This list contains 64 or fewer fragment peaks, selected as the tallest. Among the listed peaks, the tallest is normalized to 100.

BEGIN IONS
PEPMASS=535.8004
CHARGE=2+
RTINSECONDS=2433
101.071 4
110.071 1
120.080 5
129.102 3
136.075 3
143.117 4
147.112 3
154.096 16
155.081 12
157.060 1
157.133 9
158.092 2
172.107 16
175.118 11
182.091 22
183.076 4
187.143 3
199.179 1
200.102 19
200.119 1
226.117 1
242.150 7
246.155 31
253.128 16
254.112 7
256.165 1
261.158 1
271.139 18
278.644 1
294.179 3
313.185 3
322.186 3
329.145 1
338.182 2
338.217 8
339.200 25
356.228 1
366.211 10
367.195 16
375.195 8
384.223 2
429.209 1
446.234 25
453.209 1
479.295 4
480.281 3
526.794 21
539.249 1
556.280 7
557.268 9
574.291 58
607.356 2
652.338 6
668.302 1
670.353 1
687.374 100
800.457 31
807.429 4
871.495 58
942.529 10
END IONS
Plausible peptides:
1) QAAILQAEAR (confidence 0.99)
PTMs: none
Formula: C45H79N15O15
Calculated mass: 1069.5880 Da
Precursor mass error: -1.6 ppm
Explained intensity: 82%
Backbone bonds with an ion: 9 of 9
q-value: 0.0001
Protein match: Protein QmcA (VC_0976, Q9KTC6)
Organism: Vibrio cholerae
Measured neutral mass: 1069.586 Da
Order not shown by the fragments: none
Fragment ions: a1 (101.071), y1-NH3 (158.092), a2 (172.107), y1 (175.118), b2-H2O (182.091), b2-NH3 (183.076), b2 (200.102), int LQ (242.150), y2 (246.155), b3-H2O (253.128), b3-NH3 (254.112), int AAI (256.165), b3 (271.139), y5-H2O 2+ (278.644), int LQA (313.185), int QAE (329.145), a4 (356.228), b4-H2O (366.211), b4-NH3 (367.195), y3 (375.195), b4 (384.223), y4-NH3 (429.209), y4 (446.234), b5-H2O (479.295), b5-NH3 (480.281), prec-H2O 2+ (526.794), y5-H2O (556.280), y5-NH3 (557.268), y5 (574.291), b6-H2O (607.356), y6-NH3 (670.353), y6 (687.374), y7 (800.457), b8-H2O (807.429), y8 (871.495), y9 (942.529)

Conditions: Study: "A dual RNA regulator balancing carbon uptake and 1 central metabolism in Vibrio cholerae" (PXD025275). Biological source: Vibrio cholerae O1 biovar El Tor str. N16961. Anti-FLAG co-immunoprecipitation from mid-log LB cultures; SP3 cleanup, reduction, alkylation, trypsin digestion; nanoLC on Acclaim PepMap C18 (50 cm) coupled to Q Exactive Plus; Proteome Discoverer SequestHT search. The peptides result from digestion with trypsin. Fragmentation was carried out by HCD, with Q Exactive Plus as the instrument.